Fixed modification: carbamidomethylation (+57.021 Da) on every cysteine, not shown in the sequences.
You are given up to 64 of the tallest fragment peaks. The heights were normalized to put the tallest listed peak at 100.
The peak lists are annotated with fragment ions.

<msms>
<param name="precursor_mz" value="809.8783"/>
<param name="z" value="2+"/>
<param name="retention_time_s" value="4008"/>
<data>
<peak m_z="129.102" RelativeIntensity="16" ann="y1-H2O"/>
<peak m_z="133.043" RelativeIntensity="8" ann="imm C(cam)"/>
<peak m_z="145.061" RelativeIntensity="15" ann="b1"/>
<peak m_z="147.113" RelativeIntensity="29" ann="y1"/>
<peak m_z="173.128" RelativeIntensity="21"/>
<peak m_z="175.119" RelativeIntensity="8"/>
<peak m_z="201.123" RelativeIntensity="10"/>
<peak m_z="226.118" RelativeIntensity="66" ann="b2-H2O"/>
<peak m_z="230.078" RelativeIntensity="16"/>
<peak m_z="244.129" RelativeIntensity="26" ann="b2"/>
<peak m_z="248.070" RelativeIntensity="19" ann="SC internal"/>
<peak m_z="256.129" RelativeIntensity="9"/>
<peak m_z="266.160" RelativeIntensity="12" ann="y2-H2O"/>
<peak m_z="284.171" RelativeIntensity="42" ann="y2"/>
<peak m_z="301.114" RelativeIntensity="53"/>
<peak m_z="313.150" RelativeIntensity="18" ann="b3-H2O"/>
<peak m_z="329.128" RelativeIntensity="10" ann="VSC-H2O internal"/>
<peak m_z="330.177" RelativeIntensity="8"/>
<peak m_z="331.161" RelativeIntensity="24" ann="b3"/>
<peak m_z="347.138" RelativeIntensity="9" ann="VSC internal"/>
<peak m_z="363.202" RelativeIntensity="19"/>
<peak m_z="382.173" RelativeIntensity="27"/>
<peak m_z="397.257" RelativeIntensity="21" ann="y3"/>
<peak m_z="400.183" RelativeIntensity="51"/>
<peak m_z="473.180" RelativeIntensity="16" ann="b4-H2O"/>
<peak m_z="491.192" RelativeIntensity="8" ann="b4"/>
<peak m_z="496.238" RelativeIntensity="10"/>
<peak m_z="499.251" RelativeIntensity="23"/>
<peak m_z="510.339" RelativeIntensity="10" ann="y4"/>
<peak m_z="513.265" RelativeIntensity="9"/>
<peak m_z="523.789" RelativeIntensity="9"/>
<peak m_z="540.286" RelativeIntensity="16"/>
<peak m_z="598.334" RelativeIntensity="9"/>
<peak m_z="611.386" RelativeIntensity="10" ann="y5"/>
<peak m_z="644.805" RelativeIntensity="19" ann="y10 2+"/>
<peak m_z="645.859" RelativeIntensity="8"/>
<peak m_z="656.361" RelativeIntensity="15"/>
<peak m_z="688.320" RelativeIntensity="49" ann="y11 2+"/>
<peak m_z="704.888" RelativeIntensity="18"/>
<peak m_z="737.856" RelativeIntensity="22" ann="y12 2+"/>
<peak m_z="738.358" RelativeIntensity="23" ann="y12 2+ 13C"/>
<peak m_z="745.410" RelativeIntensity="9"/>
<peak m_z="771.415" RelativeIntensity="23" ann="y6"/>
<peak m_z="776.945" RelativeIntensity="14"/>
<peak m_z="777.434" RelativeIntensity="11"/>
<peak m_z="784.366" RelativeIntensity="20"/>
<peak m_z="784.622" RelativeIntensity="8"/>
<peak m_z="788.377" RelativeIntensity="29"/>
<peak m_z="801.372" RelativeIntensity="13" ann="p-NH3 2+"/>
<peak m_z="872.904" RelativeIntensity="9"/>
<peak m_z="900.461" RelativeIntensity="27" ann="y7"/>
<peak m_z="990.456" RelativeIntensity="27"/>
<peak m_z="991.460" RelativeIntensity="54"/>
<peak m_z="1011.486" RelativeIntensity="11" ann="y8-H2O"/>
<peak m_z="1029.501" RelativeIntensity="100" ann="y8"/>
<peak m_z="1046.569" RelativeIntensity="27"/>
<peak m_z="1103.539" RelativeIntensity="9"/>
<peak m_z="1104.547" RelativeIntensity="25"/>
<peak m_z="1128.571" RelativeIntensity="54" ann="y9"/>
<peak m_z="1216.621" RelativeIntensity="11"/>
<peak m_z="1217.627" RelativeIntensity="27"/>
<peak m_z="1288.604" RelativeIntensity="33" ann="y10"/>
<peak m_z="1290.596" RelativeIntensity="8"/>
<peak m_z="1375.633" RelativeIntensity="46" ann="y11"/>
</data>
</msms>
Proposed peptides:
  [+43.0058]-TVSCVEECTLLHK [99%]
Mods: carbamylation on the N-terminus
Formula: C66H111N19O24S2
Error: -4.3 ppm
Organism: Homo sapiens
Residues the ladder does not order: none

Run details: The analysed material came from Homo sapiens. Recorded for this sample: strain: U2OS; treatment: hydroxyurea; time: 2 h; extract: His10-SUMO-2 conjugate purification (denaturing). The digesting enzyme was trypsin. Peptides were fragmented with HCD.